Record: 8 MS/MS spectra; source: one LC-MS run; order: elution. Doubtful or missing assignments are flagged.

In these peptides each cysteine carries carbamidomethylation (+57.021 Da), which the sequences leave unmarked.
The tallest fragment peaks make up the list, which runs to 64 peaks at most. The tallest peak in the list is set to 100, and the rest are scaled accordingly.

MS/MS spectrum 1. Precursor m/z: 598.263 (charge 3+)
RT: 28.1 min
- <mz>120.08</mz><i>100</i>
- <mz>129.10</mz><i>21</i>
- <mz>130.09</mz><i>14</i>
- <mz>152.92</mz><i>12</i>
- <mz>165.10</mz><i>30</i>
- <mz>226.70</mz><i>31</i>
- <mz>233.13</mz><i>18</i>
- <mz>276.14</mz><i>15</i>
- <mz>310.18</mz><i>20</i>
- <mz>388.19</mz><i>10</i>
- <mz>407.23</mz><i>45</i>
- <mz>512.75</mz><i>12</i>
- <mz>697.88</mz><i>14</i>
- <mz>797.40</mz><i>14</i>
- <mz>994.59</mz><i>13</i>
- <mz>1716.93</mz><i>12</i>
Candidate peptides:
#1 FQEEM[Oxidation]DTVM[Oxidation]KDPYK (prob. 0.90)
Molecular formula: C77H117N17O28S2; Protein: Nucleolar GTP-binding protein 2 (GNL2, Q13823); Protein's organism: Homo sapiens; Order not shown by the fragments: F1-Q2, E3-V8, M9-D11, Y13-K14
What each peak is:
* 120.08 = imm F
* 129.10 = y1-H2O
* 130.09 = y1-NH3
* 276.14 = b2
* 310.18 = y2
* 407.23 = y3
* 797.40 = y6

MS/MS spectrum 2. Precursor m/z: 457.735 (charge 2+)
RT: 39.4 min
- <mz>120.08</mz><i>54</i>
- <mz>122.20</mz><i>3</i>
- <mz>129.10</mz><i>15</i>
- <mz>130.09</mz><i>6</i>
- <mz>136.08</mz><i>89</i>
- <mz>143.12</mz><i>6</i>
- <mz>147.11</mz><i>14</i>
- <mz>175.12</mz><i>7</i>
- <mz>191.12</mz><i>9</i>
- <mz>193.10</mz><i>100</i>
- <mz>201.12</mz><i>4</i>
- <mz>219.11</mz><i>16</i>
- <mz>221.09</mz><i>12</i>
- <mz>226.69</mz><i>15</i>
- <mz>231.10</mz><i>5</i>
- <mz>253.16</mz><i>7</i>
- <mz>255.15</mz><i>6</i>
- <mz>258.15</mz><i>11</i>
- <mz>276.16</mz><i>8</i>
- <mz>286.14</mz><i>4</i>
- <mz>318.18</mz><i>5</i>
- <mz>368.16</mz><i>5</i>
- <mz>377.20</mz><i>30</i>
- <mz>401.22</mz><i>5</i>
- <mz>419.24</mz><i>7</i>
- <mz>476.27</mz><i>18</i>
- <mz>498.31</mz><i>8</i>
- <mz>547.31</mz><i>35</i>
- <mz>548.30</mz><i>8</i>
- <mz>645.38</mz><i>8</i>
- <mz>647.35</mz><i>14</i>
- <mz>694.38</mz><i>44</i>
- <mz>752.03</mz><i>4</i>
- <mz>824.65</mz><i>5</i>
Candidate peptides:
#1 GYFAVTEK (prob. 0.99)
Molecular formula: C43H63N9O13; Protein: Protein flightless-1 homolog (FLII, Q13045); Protein's organism: Homo sapiens; Order not shown by the fragments: G1-Y2
What each peak is:
* 120.08 = imm F
* 129.10 = y1-H2O
* 130.09 = y1-NH3
* 136.08 = imm Y
* 147.11 = y1
* 191.12 = internal FA-CO
* 193.10 = a2
* 201.12 = internal VT
* 219.11 = internal FA
* 221.09 = b2
* 231.10 = internal TE
* 258.15 = y2-H2O
* 276.16 = y2
* 318.18 = internal FAV
* 368.16 = b3
* 377.20 = y3
* 476.27 = y4
* 547.31 = y5
* 694.38 = y6

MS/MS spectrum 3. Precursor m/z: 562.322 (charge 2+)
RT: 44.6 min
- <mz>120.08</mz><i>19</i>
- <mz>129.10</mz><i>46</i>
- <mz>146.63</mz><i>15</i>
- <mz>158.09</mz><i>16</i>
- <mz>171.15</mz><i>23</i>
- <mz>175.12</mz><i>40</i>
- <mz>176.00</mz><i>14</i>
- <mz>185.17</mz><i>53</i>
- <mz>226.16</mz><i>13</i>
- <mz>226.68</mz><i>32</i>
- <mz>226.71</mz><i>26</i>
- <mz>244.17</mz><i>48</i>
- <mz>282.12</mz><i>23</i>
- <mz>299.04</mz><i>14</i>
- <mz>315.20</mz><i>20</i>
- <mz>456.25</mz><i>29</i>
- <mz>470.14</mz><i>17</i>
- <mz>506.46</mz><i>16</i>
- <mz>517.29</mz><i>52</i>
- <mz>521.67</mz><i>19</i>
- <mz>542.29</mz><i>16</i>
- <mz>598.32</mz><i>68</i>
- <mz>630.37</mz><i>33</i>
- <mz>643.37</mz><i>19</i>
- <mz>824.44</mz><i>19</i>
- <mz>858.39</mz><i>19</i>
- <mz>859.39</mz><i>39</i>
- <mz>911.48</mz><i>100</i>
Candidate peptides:
#1 VISGHLGWVR (prob. 0.90)
Molecular formula: C52H82N16O12; Protein: Pleiotropic regulator 1 (PLRG1, O43660); Protein's organism: Homo sapiens; Order not shown by the fragments: V1-I2, G4-H5, G7-V9
What each peak is:
* 158.09 = y1-NH3
* 175.12 = y1
* 185.17 = a2
* 282.12 = internal SGH
* 456.25 = y8²⁺
* 517.29 = y4
* 630.37 = y5
* 824.44 = y7
* 911.48 = y8

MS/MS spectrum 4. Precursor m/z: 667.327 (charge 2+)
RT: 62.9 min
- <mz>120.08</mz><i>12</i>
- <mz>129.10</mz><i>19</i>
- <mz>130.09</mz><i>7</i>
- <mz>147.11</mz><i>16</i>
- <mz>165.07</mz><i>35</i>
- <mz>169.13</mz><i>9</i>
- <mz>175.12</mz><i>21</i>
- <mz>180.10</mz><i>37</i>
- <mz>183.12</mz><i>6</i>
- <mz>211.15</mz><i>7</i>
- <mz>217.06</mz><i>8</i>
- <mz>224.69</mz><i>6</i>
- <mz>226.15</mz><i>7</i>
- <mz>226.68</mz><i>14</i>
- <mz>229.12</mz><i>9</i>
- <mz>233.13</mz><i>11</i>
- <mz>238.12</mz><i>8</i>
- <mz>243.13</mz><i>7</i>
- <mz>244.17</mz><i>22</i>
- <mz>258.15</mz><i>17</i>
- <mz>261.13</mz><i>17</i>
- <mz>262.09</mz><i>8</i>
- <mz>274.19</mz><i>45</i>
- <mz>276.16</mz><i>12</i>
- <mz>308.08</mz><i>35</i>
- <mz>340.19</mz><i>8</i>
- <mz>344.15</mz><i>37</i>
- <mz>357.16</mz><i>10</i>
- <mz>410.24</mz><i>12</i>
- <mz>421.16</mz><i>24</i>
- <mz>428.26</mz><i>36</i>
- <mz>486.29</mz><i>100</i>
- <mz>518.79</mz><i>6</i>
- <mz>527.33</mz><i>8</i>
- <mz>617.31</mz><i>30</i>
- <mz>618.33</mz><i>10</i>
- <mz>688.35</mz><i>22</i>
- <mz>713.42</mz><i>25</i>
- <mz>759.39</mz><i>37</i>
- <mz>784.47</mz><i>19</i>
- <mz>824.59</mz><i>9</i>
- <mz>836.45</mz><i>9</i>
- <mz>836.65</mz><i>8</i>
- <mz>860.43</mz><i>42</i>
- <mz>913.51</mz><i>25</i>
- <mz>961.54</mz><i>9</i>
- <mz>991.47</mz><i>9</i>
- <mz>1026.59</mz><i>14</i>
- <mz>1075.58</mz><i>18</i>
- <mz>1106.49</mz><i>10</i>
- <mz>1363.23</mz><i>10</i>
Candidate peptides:
#1 M[Oxidation]CLEANIPLEK (prob. 0.99)
Molecular formula: C56H96N14O19S2; Protein: CGG triplet repeat-binding protein 1 (CGGBP1, Q9UFW8); Protein's organism: Homo sapiens; Order not shown by the fragments: M1-C2, N6-I7, P8-L9
What each peak is:
* 129.10 = y1-H2O
* 130.09 = y1-NH3
* 147.11 = y1
* 258.15 = y2-H2O
* 276.16 = y2
* 308.08 = b2
* 340.19 = internal PLE
* 357.16 = b3-CH4SO
* 421.16 = b3
* 486.29 = y4
* 713.42 = y6
* 784.47 = y7
* 913.51 = y8
* 1026.59 = y9
Further peaks fit a co-eluting peptide: IDDMTAAPMDVR (2+, m/z 667.81): y1 175.12, b2 229.12, y2 274.19, b3 344.15, y5 617.31, y6 688.35, y7 759.39, y8 860.43, y9 991.47

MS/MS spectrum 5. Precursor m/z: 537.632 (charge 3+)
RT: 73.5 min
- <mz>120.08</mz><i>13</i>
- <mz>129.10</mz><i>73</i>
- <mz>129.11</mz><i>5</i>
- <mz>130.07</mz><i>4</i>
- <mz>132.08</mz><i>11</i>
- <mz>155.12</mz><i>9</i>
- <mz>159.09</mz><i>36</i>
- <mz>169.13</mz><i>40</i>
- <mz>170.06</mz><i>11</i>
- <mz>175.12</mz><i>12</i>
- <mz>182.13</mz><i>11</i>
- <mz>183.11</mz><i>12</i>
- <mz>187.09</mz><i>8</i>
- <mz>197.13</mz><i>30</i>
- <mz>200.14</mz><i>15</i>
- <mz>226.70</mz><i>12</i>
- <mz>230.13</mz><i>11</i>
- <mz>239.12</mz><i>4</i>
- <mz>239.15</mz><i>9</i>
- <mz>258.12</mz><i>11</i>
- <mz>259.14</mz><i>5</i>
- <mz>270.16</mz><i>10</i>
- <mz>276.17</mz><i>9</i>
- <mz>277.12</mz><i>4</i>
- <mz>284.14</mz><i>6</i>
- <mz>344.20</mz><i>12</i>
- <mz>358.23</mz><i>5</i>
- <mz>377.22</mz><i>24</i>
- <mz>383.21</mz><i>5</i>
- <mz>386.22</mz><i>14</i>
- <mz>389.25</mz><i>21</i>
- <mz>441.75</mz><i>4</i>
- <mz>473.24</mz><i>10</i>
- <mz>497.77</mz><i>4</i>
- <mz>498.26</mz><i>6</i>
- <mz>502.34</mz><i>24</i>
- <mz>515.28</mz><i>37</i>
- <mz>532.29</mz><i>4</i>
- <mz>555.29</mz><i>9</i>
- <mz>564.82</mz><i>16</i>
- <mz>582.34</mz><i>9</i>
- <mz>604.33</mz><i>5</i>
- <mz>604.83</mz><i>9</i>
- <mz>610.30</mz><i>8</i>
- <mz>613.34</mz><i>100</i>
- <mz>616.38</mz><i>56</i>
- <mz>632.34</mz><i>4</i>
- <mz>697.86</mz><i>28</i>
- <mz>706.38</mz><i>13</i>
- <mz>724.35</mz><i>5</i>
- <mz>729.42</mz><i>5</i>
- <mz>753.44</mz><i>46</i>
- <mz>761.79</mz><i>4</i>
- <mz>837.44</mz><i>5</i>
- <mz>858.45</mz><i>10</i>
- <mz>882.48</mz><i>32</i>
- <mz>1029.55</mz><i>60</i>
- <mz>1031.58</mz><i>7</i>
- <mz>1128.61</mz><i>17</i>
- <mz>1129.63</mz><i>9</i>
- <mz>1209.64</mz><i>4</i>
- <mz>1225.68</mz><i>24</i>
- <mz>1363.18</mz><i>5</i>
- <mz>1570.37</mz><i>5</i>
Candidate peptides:
#1 YHLVQQLFPGPGVR (prob. 0.60)
#2 other (prob. 0.40)
What each peak is:
* 120.08 = imm F
* 129.11 = imm R
* 175.12 = y1
* 386.22 = a3
* 441.75 = b7²⁺
* 515.28 = b8²⁺
* 555.29 = b9-NH3²⁺
* 582.34 = y6
* 632.34 = b11-NH3²⁺
* 729.42 = y7
* 882.48 = b7
* 1029.55 = b8

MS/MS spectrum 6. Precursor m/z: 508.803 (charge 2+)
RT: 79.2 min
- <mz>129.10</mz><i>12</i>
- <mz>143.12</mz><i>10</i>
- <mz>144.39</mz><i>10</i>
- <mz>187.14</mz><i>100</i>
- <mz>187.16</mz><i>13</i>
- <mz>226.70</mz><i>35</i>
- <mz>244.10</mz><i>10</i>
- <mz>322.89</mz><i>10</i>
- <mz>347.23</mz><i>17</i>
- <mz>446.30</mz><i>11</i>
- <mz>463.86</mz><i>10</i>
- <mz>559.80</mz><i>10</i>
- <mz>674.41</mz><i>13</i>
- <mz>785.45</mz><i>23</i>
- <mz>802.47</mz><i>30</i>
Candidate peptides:
#1 TIQDLVSLK (prob. 0.90)
Molecular formula: C45H81N11O15; Protein: Translocation protein SEC63 homolog (SEC63, Q9UGP8); Protein's organism: Homo sapiens; Order not shown by the fragments: T1-I2, D4-L5, S7-K9
What each peak is:
* 129.10 = y1-H2O
* 187.14 = a2
* 244.10 = internal QD
* 347.23 = y3
* 446.30 = y4
* 674.41 = y6
* 785.45 = y7-NH3
* 802.47 = y7

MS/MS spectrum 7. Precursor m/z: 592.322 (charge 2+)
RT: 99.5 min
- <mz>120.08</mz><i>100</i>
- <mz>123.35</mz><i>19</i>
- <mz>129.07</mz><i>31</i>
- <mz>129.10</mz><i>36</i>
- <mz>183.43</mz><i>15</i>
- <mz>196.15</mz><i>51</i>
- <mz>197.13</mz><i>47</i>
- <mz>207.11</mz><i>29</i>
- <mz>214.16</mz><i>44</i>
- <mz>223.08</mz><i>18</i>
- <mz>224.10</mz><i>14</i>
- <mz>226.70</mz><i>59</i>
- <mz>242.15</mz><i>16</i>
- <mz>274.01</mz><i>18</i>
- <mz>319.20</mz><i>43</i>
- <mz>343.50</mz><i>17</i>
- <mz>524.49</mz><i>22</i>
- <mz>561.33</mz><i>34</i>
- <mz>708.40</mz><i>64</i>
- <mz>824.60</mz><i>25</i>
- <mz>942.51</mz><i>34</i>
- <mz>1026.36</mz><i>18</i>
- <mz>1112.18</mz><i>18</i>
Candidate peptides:
#1 QISFFLEATK (prob. 0.90)
Molecular formula: C56H86N12O16; Protein: Serine/threonine-protein kinase Nek4 (NEK4, P51957); Protein's organism: Homo sapiens; Order not shown by the fragments: Q1-I2, S3-F4, L6-E7, A8-K10
What each peak is:
* 120.08 = imm F
* 129.10 = y1-H2O
* 214.16 = a2
* 242.15 = b2
* 319.20 = y3
* 561.33 = y5
* 708.40 = y6
* 942.51 = y8

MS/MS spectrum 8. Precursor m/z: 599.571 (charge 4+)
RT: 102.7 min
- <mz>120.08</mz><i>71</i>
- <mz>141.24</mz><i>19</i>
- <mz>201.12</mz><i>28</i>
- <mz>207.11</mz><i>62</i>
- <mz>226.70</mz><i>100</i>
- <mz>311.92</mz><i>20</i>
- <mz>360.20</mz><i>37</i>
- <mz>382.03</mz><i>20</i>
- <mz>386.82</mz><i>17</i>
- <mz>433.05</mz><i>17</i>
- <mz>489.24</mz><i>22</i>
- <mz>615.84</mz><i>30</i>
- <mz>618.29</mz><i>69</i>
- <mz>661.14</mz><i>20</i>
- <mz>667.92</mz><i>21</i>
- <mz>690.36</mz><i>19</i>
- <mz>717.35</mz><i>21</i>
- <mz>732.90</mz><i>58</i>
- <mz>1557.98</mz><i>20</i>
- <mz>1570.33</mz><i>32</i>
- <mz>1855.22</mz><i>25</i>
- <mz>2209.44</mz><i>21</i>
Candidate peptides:
#1 SFADLQHKPLLVDLTVEEGQR (prob. 0.90)
Molecular formula: C106H171N29O34; Protein: TRAF2 and NCK-interacting protein kinase (TNIK, Q9UKE5); Protein's organism: Homo sapiens; Order not shown by the fragments: S1-D13, L14-T15, V16-E17, G19-R21
What each peak is:
* 120.08 = imm F
* 201.12 = internal TV
* 207.11 = a2
* 360.20 = y3
* 489.24 = y4
* 717.35 = y6
* 732.90 = b13²⁺

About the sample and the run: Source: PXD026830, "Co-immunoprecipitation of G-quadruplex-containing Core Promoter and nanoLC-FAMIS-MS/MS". The sample material stems from Homo sapiens. The study asks how G-quadruplex structures in core promoter DNA influence transcription by identifying nuclear proteins that bind a biotin-labeled G4-forming core promoter DNA. Pull-downs with HEK293T nuclear extract were done with or without the G4-stabilizing ligand TMPyP4 (20 µM). Sample details: strain: HEK293T; material: nuclear extract; extract: pull-down with biotinylated G4-containing core promoter DNA; treatment: TMPyP4; dose: 20 µM. Enzyme: trypsin. Instrument: Orbitrap Exploris 480 (fragmentation by HCD).